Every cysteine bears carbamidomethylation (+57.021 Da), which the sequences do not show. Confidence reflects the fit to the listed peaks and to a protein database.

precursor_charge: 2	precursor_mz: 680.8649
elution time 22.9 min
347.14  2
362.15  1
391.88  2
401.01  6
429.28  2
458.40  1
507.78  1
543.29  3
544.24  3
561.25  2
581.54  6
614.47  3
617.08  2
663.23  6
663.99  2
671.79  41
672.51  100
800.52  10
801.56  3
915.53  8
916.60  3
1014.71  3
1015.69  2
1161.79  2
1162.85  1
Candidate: QAFVDEGPTLKR
Reliability: secure
PTMs: none
Monoisotopic mass: 1359.7147 Da
Error: +0.4 ppm
Protein match: Large ribosomal subunit protein uL22 (rplV, P42060)
Position in protein: 73-84
Protein's organism: Bacillus subtilis
Termini: one end was not made by the enzyme
Order taken from the database: Q1-A2, E6-G7, P8-R12
Explained peaks: 671.79 = precursor-H2O²⁺, 800.52 = y7, 915.53 = y8, 401.01 = y7²⁺, 581.54 = y10²⁺, 1014.71 = y9, 801.56 = y7 isotope, 543.29 = b5-H2O, 916.60 = y8 isotope, 614.47 = y5, 391.88 = y7-H2O²⁺, 1015.69 = y9 isotope, 429.28 = b4-NH3

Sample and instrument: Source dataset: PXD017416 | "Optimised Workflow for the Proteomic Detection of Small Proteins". Sample source (organism): Bacillus subtilis subsp. subtilis str. 168. The sample: strain: 168 trp+; material: cells (intracellular proteins); extract: Arg-C digest; method: LTQ Orbitrap Elite, CID. The data were collected using CID fragmentation. Fragments were measured at unit resolution, so match them within 0.5 m/z.